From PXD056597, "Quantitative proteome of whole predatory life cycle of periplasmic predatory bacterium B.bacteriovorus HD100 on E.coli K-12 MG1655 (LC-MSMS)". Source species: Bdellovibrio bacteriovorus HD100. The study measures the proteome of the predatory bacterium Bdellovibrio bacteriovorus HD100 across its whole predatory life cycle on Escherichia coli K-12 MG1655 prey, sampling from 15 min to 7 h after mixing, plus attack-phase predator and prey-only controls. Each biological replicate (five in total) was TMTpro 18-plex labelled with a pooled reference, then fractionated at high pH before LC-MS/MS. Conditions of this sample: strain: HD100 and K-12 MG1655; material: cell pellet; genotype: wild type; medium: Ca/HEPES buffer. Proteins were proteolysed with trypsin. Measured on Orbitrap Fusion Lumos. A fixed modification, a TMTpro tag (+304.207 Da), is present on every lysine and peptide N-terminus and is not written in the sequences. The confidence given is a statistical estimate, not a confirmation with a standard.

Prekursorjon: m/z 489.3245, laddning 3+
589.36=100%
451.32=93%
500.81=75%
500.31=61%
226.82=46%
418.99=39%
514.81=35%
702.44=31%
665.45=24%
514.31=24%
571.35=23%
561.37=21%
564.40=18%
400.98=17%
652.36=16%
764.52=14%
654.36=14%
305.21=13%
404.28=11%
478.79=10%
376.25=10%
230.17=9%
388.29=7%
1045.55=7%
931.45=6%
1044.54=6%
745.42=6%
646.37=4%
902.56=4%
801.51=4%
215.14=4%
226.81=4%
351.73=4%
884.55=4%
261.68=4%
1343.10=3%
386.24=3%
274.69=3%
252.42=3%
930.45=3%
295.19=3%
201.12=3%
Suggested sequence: ANVIVTLK
Assignment confidence: high
Close rivals: none found
Modified residues: only the fixed ones
Molecular formula: C55[13C]14H122N12[15N]4O17
Calculated monoisotopic mass: 1464.9525 Da
Intensity explained: 46%
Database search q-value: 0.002
From protein: Copper-transporting ATPase copA (copA, Q6ML02)
Location: 601-608
Protein's organism: Bdellovibrio bacteriovorus
Stretches of unproven order: N2-V3
Peaks accounted for: 201.12 = int. VT | 215.14 = int. TL | 305.21 = whole tag | 376.25 = b1 | 451.32 = y1 | 561.37 = a3 | 564.40 = y2 | 571.35 = b3-H2O | 589.36 = b3 | 665.45 = y3 | 702.44 = b4 | 764.52 = y4 | 801.51 = b5 | 884.55 = b6-H2O | 902.56 = b6